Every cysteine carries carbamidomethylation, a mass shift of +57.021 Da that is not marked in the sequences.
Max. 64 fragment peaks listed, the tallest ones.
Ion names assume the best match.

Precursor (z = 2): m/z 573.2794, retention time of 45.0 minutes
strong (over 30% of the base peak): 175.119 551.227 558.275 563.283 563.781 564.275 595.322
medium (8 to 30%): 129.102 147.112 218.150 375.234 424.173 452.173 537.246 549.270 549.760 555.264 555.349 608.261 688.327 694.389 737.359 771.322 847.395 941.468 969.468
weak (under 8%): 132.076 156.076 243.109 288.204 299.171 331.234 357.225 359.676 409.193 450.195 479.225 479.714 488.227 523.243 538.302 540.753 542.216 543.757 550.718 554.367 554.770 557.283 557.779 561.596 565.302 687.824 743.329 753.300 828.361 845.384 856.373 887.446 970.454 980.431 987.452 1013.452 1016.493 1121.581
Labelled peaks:
175.12: y1
288.20: y2
375.23: y3
538.30: y4
595.32: y5
694.39: y6
847.40: y7
488.23: y8(2+)
299.17: b3
452.17: b4
608.26: b6
771.32: b7
357.23: y3-18
479.23: y8-18(2+)
479.71: y8-17(2+)
743.33: a7
564.28: precursor-18(2+)
Peptide: LGQEVGYSIR with an aluminium ion in place of three protons (+23.958 Da); the site is not settled 90%
Protein's organism: Schizosaccharomyces pombe
Measured neutral mass: 1144.544 Da

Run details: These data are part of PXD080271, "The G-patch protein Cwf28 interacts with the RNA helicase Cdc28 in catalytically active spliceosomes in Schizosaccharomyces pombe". The analysed material came from Schizosaccharomyces pombe. Tandem affinity purification of Cwf28-TAP complexes; DTT reduction, iodoacetamide alkylation, overnight trypsin digestion, C18 microtip cleanup; nanoLC C18 60-min gradient on Orbitrap Elite, DDA Top15 HCD; technical duplicates; MaxQuant iBAQ. Sample details: strain: h- cwf28-TAP::KanMX4; genotype: Cwf28 C-terminally TAP-tagged; material: tandem affinity purification eluate from cells; treatment: bait: Cwf28-TAP; medium: YE + 5S, 32 °C; extract: tandem affinity purification, tryptic digest. Protein digestion was performed with trypsin. Tandem mass spectra were obtained on LTQ Orbitrap Elite by means of HCD fragmentation.